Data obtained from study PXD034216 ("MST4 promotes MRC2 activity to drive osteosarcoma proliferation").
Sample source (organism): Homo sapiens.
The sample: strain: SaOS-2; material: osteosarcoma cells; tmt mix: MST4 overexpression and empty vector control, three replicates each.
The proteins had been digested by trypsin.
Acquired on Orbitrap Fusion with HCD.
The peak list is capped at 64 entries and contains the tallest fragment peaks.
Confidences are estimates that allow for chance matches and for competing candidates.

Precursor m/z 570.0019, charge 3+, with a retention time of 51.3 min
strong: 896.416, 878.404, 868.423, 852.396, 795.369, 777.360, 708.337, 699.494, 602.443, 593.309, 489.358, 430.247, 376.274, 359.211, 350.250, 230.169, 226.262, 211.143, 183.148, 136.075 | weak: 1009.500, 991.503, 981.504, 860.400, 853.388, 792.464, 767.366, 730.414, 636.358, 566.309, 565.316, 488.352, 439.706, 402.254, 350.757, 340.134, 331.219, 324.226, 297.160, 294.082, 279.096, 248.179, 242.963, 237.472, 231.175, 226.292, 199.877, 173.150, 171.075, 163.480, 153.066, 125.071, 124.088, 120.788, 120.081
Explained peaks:
489.358  y2
699.494  y4
376.274  y1
708.337  b4
183.148  internal LP-CO
878.404  b6-H2O
602.443  y3
896.416  b6
430.247  b2
230.169  whole tag
211.143  internal LP
593.309  b3
795.369  b5
777.360  b5-H2O
136.075  Imm-Y
868.423  a6
359.211  b1
350.250  y4++
1009.500  b7
981.504  a7
565.316  a3
402.254  a2
324.226  internal LPL
279.096  internal YD
331.219  a1
Leading candidate: [TMT6plex]-EAYDSTLPLIK[TMT6plex] (99%)
PTMs: a TMT 6/10/11-plex tag on the N-terminus and a TMT 6/10/11-plex tag on K11
Elemental formula: C73[13C]8H132N14[15N]2O23
Monoisotopic mass: 1706.9860 Da
Precursor error: -1.3 ppm
Matched intensity: 85%
Cleavages seen: 10 of 10
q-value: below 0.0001
From protein: Serine/threonine-protein kinase MRCK alpha (CDC42BPA, Q5VT25)
Position in protein: 1218-1228
Protein's organism: Homo sapiens
Neutral mass: 1706.984 Da